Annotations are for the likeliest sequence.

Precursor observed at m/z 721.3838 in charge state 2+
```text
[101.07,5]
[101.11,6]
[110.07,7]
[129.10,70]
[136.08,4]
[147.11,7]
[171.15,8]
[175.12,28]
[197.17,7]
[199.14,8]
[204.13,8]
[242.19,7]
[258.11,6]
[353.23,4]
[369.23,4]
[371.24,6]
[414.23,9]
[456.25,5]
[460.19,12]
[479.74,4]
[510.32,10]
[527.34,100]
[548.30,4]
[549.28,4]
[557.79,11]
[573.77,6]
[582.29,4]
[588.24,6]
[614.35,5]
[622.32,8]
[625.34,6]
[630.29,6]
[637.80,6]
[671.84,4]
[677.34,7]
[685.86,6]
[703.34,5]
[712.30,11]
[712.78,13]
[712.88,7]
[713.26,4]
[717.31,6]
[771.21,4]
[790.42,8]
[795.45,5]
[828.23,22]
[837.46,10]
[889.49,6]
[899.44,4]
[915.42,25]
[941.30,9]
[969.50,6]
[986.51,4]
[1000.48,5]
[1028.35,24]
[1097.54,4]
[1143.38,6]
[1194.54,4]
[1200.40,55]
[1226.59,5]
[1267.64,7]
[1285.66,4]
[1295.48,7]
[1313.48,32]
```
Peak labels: 175.12 y1 +R | 527.34 y4 +PVR | 986.51 y8 | 557.79 y9++ +Q | 622.32 y10++ +E | 671.84 y11++ +V | 199.14 b2 +VV | 456.25 b4 +EQ | 630.29 b5 +C[Propionamide] | 915.42 b8 +GLD | 1267.64 b11 +PVR | 510.32 y4-NH3 | 625.34 y5-NH3 | 795.45 y7-NH3 | 969.50 y8-NH3 | 1097.54 y9-NH3 | 549.28 y9-NH3++ | 1226.59 y10-NH3 | 171.15 a2 | 353.23 int PVR | 460.19 int C[Propionamide]GLD | 101.07 immonium Q
Rank 1: VVEQC[Propionamide]GLDPVRR, 0.90
Modified residues: propionamide on C5
Chemical formula: C60H104N20O19S
Theoretical neutral mass: 1440.7507 Da
Mass error: +1.6 ppm
Explained intensity: 39%
Bonds covered: 7 of 11
From protein: ABC transporter related (Amuc_0003, B2UL61)
Residues: 116-127
Taxon: Akkermansia muciniphila
Neutral mass: 1440.753 Da

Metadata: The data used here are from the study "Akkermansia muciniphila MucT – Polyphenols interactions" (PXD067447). The sample was prepared from Akkermansia muciniphila ATCC BAA-835. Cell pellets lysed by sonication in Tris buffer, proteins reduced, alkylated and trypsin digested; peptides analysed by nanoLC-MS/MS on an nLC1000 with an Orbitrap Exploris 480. Sample conditions: strain: MucT (ATCC BAA-835); material: cells; medium: basal medium; treatment: vehicle control; time: 21 h. The proteins had been digested by trypsin. Instrument and fragmentation method: Orbitrap Exploris 480, HCD.